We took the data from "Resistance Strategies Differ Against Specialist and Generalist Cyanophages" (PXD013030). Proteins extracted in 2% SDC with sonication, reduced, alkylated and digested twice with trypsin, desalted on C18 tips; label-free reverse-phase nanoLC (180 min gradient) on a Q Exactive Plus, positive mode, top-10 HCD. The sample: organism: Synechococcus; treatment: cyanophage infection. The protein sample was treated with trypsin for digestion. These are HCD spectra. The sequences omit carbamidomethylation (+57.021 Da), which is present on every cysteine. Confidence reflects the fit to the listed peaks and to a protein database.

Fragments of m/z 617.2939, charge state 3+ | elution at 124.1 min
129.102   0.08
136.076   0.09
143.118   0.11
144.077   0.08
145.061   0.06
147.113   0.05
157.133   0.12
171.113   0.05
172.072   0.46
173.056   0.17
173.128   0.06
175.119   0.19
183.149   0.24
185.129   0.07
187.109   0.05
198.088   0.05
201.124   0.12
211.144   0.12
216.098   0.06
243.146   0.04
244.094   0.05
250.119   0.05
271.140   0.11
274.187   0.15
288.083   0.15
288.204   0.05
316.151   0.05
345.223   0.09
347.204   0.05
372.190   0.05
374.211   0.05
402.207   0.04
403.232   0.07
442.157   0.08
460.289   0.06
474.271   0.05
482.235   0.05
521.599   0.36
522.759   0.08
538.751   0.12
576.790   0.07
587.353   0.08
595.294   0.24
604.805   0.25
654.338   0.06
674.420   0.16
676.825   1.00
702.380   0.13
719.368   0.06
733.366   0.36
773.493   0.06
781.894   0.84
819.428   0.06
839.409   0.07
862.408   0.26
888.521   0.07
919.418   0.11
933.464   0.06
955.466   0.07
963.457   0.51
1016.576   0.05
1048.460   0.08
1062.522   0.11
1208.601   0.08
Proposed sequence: DGDPIYLSADREDEVR, probability 99%
Formula: C77H120N22O31
Theoretical neutral mass: 1848.8490 Da
Precursor error: +5.9 ppm
Bonds covered: 10 of 15
Measured neutral mass: 1848.860 Da
Residues the ladder does not order: D1-G2, S8-D10, R11-D13
Matched peaks:
129.102   0.08 none
136.076   0.09 Y immonium
143.118   0.11 none
144.077   0.08 none
145.061   0.06 a2
147.113   0.05 none
157.133   0.12 none
171.113   0.05 none
172.072   0.46 none
173.056   0.17 b2
173.128   0.06 int(LS-CO)
175.119   0.19 y1
183.149   0.24 int(PI-CO)
185.129   0.07 none
187.109   0.05 none
198.088   0.05 none
201.124   0.12 int(LS)
211.144   0.12 int(PI)
216.098   0.06 none
243.146   0.04 none
244.094   0.05 none
250.119   0.05 none
271.140   0.11 none
274.187   0.15 y2
288.083   0.15 b3
288.204   0.05 none
316.151   0.05 none
345.223   0.09 none
347.204   0.05 none
372.190   0.05 none
374.211   0.05 int(PIY)
402.207   0.04 y6²⁺
403.232   0.07 y3
442.157   0.08 none
460.289   0.06 none
474.271   0.05 none
482.235   0.05 none
521.599   0.36 y13³⁺
522.759   0.08 none
538.751   0.12 y9²⁺
576.790   0.07 none
587.353   0.08 none
595.294   0.24 y10²⁺
604.805   0.25 none
654.338   0.06 none
674.420   0.16 none
676.825   1.00 y11²⁺
702.380   0.13 none
719.368   0.06 none
733.366   0.36 y12²⁺
773.493   0.06 none
781.894   0.84 y13²⁺
819.428   0.06 none
839.409   0.07 y14²⁺
862.408   0.26 none
888.521   0.07 none
919.418   0.11 none
933.464   0.06 none
955.466   0.07 none
963.457   0.51 none
1016.576   0.05 none
1048.460   0.08 none
1062.522   0.11 none
1208.601   0.08 none